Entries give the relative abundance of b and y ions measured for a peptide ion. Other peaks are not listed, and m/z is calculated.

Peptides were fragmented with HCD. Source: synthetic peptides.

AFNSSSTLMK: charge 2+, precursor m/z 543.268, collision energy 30
147.113 = 0.15 <y1>;
219.113 = 0.28 <b2>;
278.153 = 0.11 <y2>;
333.156 = 0.05 <b3>;
391.237 = 0.05 <y3>;
492.285 = 0.06 <y4>;
507.750 = 0.02 <y9^2+>;
579.317 = 0.12 <y5>;
666.349 = 0.24 <y6>;
753.381 = 0.47 <y7>;
867.424 = 1.00 <y8>;
1014.492 = 0.03 <y9>

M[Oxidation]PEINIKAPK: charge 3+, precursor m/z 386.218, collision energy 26
147.113 = 0.58 <y1>;
244.166 = 0.80 <y2>;
245.095 = 0.05 <b2>;
315.203 = 0.75 <y3>;
335.716 = 0.08 <y6^2+>;
374.138 = 0.07 <b3>;
392.258 = 0.21 <y7^2+>;
443.298 = 0.49 <y4>;
456.779 = 0.31 <y8^2+>;
505.306 = 1.00 <y9^2+>;
556.382 = 0.08 <y5>;
601.265 = 0.07 <b5>;
670.425 = 0.30 <y6>;
783.509 = 0.18 <y7>;
912.551 = 0.07 <y8>

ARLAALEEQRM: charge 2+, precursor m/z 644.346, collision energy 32
150.058 = 0.18 <y1>;
228.146 = 0.14 <b2>;
434.218 = 0.86 <y3>;
483.304 = 0.13 <b5>;
563.261 = 0.39 <y4>;
569.820 = 0.50 <b10^2+>;
596.388 = 0.35 <b6>;
692.303 = 0.24 <y5>;
725.430 = 0.79 <b7>;
805.387 = 0.33 <y6>;
854.473 = 1.00 <b8>;
947.461 = 0.57 <y8>;
982.532 = 0.14 <b9>;
1060.546 = 0.84 <y9>

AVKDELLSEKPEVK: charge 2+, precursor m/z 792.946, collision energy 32
147.113 = 0.34 <y1>;
246.181 = 0.35 <y2>;
375.224 = 0.17 <y3>;
414.235 = 0.24 <b4>;
472.277 = 0.92 <y4>;
543.277 = 0.48 <b5>;
600.372 = 0.47 <y5>;
656.361 = 0.37 <b6>;
707.893 = 1.00 <y12^2+>;
729.414 = 0.27 <y6>;
769.445 = 0.19 <b7>;
816.446 = 0.87 <y7>;
929.530 = 0.77 <y8>;
1042.614 = 0.34 <y9>;
1171.657 = 0.21 <y10>;
1286.684 = 0.78 <y11>

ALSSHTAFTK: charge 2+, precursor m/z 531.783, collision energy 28
147.113 = 0.15 <y1>;
185.128 = 0.31 <b2>;
248.160 = 0.13 <y2>;
272.160 = 0.06 <b3>;
352.690 = 0.11 <y6^2+>;
359.193 = 0.01 <b4>;
395.229 = 0.07 <y3>;
396.206 = 0.12 <y7^2+>;
439.722 = 0.64 <y8^2+>;
458.730 = 0.01 <b9^2+>;
466.266 = 0.09 <y4>;
496.264 = 0.31 <y9^2+>;
567.314 = 0.19 <y5>;
597.299 = 0.05 <b6>;
668.336 = 0.07 <b7>;
704.373 = 0.22 <y6>;
791.405 = 0.21 <y7>;
815.405 = 0.11 <b8>;
878.437 = 1.00 <y8>;
916.452 = 0.06 <b9>;
991.521 = 0.03 <y9>

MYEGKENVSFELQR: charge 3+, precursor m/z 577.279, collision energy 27
175.119 = 0.08 <y1>;
208.634 = 0.01 <y3^2+>;
295.111 = 0.29 <b2>;
303.178 = 0.09 <y2>;
346.690 = 0.07 <y5^2+>;
390.206 = 0.04 <y6^2+>;
416.262 = 0.23 <y3>;
424.154 = 0.06 <b3>;
426.681 = 0.04 <b7^2+>;
439.740 = 0.01 <y7^2+>;
476.216 = 0.04 <b8^2+>;
481.175 = 0.01 <b4>;
519.732 = 0.03 <b9^2+>;
545.304 = 0.39 <y4>;
561.283 = 0.10 <y9^2+>;
609.270 = 0.01 <b5>;
625.330 = 0.08 <y10^2+>;
653.841 = 0.44 <y11^2+>;
657.787 = 0.01 <b11^2+>;
692.373 = 0.52 <y5>;
718.362 = 0.98 <y12^2+>;
738.313 = 0.02 <b6>;
779.405 = 0.81 <y6>;
799.894 = 1.00 <y13^2+>;
852.356 = 0.15 <b7>;
878.473 = 0.09 <y7>;
951.424 = 0.07 <b8>;
992.516 = 0.11 <y8>;
1038.456 = 0.04 <b9>;
1121.559 = 0.12 <y9>;
1185.525 = 0.01 <b10>;
1314.567 = 0.01 <b11>

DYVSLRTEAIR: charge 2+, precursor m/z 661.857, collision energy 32
175.119 = 0.29 <y1>;
279.098 = 0.26 <b2>;
288.203 = 0.01 <y2>;
359.240 = 0.12 <y3>;
373.219 = 0.01 <y6^2+>;
378.166 = 0.05 <b3>;
429.761 = 0.02 <y7^2+>;
465.198 = 0.02 <b4>;
473.277 = 0.03 <y8^2+>;
482.740 = 0.01 <b8^2+>;
488.283 = 0.02 <y4>;
518.259 = 0.01 <b9^2+>;
522.812 = 0.04 <y9^2+>;
574.801 = 0.01 <b10^2+>;
589.330 = 0.09 <y5>;
604.343 = 1.00 <y10^2+>;
734.383 = 0.02 <b6>;
745.432 = 0.01 <y6>;
835.431 = 0.01 <b7>;
858.516 = 0.01 <y7>;
945.548 = 0.01 <y8>;
964.473 = 0.07 <b8>;
1035.510 = 0.07 <b9>;
1044.616 = 0.01 <y9>;
1148.595 = 0.08 <b10>

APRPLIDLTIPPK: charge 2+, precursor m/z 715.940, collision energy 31
147.113 = 0.07 <y1>;
244.166 = 0.16 <y2>;
325.198 = 0.03 <b3>;
341.218 = 1.00 <y3>;
489.293 = 0.04 <b9^2+>;
668.434 = 0.03 <y6>;
763.446 = 0.09 <b7>;
977.578 = 0.12 <b9>;
1090.662 = 0.53 <b10>;
1106.682 = 0.02 <y10>

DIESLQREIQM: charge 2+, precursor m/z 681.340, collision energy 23
150.058 = 0.14 <y1>;
229.118 = 0.31 <b2>;
278.117 = 0.77 <y2>;
358.161 = 0.23 <b3>;
391.201 = 0.09 <y3>;
421.722 = 0.01 <b7^2+>;
445.193 = 0.12 <b4>;
459.247 = 0.01 <y7^2+>;
486.243 = 0.26 <b8^2+>;
502.763 = 0.01 <y8^2+>;
520.244 = 0.02 <y4>;
542.785 = 0.25 <b9^2+>;
558.277 = 0.08 <b5>;
567.285 = 0.17 <y9^2+>;
606.815 = 0.56 <b10^2+>;
623.827 = 0.01 <y10^2+>;
676.345 = 0.17 <y5>;
686.336 = 0.05 <b6>;
804.403 = 0.29 <y6>;
842.437 = 0.09 <b7>;
917.487 = 0.09 <y7>;
971.479 = 0.32 <b8>;
1004.519 = 0.25 <y8>;
1084.563 = 1.00 <b9>;
1133.562 = 0.16 <y9>;
1212.622 = 0.11 <b10>

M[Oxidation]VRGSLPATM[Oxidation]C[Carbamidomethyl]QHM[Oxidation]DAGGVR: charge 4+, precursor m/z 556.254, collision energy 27
175.119 = 0.04 <y1>;
274.136 = 0.04 <b5^2+>;
330.679 = 0.04 <b6^2+>;
379.205 = 0.16 <b7^2+>;
388.230 = 0.04 <y4>;
414.723 = 0.03 <b8^2+>;
429.698 = 0.06 <y8^2+>;
459.267 = 0.10 <y5>;
465.247 = 0.03 <b9^2+>;
465.525 = 0.05 <y12^3+>;
521.555 = 0.92 <y14^3+>;
547.266 = 0.38 <b5>;
573.743 = 0.12 <y10^2+>;
574.294 = 0.06 <y6>;
647.260 = 0.19 <y11^2+>;
660.350 = 1.00 <b6>;
697.784 = 0.34 <y12^2+>;
721.330 = 0.03 <y7>;
733.303 = 0.26 <y13^2+>;
781.829 = 0.45 <y14^2+>;
828.440 = 0.10 <b8>;
858.389 = 0.03 <y8>

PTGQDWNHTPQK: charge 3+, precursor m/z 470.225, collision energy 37
147.113 = 0.33 <y1>;
199.108 = 0.35 <b2>;
256.129 = 0.04 <b3>;
275.171 = 0.15 <y2>;
305.669 = 0.03 <y5^2+>;
372.224 = 1.00 <y3>;
384.188 = 0.13 <b4>;
455.730 = 0.02 <y7^2+>;
468.702 = 0.09 <b8^2+>;
473.272 = 0.30 <y4>;
499.215 = 0.26 <b5>;
513.244 = 0.02 <y8^2+>;
519.225 = 0.04 <b9^2+>;
605.784 = 0.07 <y10^2+>;
610.331 = 0.11 <y5>;
656.307 = 0.03 <y11^2+>;
685.294 = 0.06 <b6>;
724.374 = 0.13 <y6>;
799.337 = 0.09 <b7>;
910.453 = 0.08 <y7>;
936.396 = 0.04 <b8>;
1025.480 = 0.09 <y8>;
1037.443 = 0.04 <b9>